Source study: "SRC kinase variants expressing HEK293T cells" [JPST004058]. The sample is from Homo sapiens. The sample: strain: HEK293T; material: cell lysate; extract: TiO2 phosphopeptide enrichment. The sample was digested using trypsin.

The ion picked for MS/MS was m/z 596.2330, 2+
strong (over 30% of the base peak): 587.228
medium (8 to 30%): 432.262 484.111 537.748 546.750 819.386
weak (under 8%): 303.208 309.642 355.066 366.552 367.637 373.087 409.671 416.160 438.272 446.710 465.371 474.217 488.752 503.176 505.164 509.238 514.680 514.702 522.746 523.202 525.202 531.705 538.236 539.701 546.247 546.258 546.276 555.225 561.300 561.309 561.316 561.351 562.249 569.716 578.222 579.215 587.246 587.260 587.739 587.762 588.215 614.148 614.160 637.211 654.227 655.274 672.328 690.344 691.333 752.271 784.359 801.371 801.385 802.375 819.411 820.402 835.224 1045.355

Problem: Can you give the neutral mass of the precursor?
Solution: The calculation (m/z − 1.00728) × 2 returns 1190.451 Da.

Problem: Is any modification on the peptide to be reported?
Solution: Yes, it is modified: phosphorylation on Y2.

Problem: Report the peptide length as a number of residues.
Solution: It has 8 residues.

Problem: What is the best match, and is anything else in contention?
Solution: EY(+79.97)EEEERK - secure, 99%

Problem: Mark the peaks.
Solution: y2 at 303.208, y3 at 432.262, y4 at 561.300, y5 at 690.344, y6 at 819.386, y7++ at 531.705, b2 at 373.087, b7 at 1045.355, y5-H2O at 672.328, y6-H2O at 801.371, y7-NH3++ at 523.202, b2-H2O at 355.066, b3-H2O at 484.111, p-H2O++ at 587.228

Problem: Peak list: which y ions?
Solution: y2, y3, y4, y5, y6 and y7.

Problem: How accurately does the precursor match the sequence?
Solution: Error +1.8 ppm vs. calculated m/z 596.2319.

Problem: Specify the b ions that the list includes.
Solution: b2 and b7.

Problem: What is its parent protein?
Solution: Hsp90 co-chaperone Cdc37 (CDC37, Q16543), residues 277 to 284.